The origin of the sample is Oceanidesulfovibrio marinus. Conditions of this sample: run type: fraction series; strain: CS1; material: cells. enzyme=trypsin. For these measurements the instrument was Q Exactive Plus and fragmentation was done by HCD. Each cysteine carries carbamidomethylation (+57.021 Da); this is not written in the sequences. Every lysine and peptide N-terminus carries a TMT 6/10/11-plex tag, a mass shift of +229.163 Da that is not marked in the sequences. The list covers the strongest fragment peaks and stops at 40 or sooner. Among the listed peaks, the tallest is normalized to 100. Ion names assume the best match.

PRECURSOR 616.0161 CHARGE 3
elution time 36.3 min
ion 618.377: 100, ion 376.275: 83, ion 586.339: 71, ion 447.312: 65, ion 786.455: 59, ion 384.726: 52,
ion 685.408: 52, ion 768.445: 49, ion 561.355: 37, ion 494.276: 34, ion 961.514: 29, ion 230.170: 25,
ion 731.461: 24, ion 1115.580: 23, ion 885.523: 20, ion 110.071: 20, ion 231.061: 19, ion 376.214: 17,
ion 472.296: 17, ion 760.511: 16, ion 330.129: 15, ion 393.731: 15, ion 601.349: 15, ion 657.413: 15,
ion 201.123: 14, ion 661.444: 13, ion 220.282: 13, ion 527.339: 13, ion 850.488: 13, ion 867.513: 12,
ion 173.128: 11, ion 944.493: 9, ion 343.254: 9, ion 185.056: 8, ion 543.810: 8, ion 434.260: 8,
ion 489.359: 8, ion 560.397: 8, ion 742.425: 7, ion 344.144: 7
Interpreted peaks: y1 (376.275), y2 (447.312), y3 (561.355), y4 (618.377), y5 (731.461), y7 (961.514), b1 (343.254), b2 (472.296), b3 (586.339), b4 (685.408), b5 (786.455), b6 (885.523), b8 (1115.580), y4-NH3 (601.349), y7-NH3 (944.493), b5-H2O (768.445), b6-H2O (867.513), a4 (657.413), internal VT-CO (173.128), internal VT (201.123), internal N[Deamidated]D (231.061), internal VN[Deamidated]D (330.129), internal N[Deamidated]DL (344.144), tag ion (230.170)
Rank 1: LENVTVN[Deamidated]DLGNAK
Confidence: high, 85%
Also possible: nothing close
Modifications: deamidation on N7
Chemical formula: C74[13C]8H138N18[15N]2O27
Error: +0.8 ppm
Protein: Chaperonin GroEL (groL, A0A6P1ZMB9)
Protein positions: 308-320
Measured neutral mass: 1845.026 Da
Residues the ladder does not order: N7-D8